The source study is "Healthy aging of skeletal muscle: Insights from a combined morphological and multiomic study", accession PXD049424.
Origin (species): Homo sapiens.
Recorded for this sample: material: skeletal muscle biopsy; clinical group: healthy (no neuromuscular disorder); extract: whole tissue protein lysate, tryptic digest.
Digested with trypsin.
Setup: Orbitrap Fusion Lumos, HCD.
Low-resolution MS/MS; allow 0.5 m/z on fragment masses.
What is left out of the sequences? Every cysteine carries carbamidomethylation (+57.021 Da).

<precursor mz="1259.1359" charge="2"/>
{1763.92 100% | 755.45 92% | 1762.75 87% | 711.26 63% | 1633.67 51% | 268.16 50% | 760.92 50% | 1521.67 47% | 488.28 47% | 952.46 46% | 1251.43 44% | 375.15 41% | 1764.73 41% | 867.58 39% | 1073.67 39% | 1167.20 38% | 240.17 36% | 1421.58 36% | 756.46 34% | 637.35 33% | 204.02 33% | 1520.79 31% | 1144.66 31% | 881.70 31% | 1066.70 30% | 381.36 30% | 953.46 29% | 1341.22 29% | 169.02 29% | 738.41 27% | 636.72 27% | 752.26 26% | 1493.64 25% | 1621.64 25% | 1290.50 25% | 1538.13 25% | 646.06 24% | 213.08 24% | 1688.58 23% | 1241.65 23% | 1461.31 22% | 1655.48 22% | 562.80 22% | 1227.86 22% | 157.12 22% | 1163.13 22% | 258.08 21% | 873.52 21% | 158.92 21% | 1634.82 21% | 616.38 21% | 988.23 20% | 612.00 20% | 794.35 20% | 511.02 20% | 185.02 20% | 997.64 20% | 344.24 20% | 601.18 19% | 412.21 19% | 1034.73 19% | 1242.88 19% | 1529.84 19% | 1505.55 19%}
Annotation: 375.15 y3 | 488.28 y4 | 755.45 y7 | 997.64 y9 | 1227.86 y11 | 1144.66 y21²⁺ | 344.24 b4 | 1290.50 b12 | 1421.58 b13 | 711.26 b13²⁺ | 1520.79 b14 | 760.92 b14²⁺ | 1633.67 b15 | 1762.75 b16 | 258.08 y2-H2O | 738.41 y7-NH3 | 213.08 b2-NH3 | 988.23 b9-NH3 | 756.46 y7 isotope | 1634.82 b15 isotope | 1763.92 b16 isotope
ID: NDGGMRENMATLMVLEPAVIVEK - 99%
Chemical formula: C106H181N29O35S3 | Theoretical neutral mass: 2516.2437 Da | Precursor error: +5.4 ppm | Explained intensity: 42% | Bond coverage: 9 of 22 | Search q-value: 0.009 | Source protein: Titin (TTN, Q8WZ42) | Location: 6614-6636 | Protein's organism: Homo sapiens | Precursor neutral mass: 2516.257 Da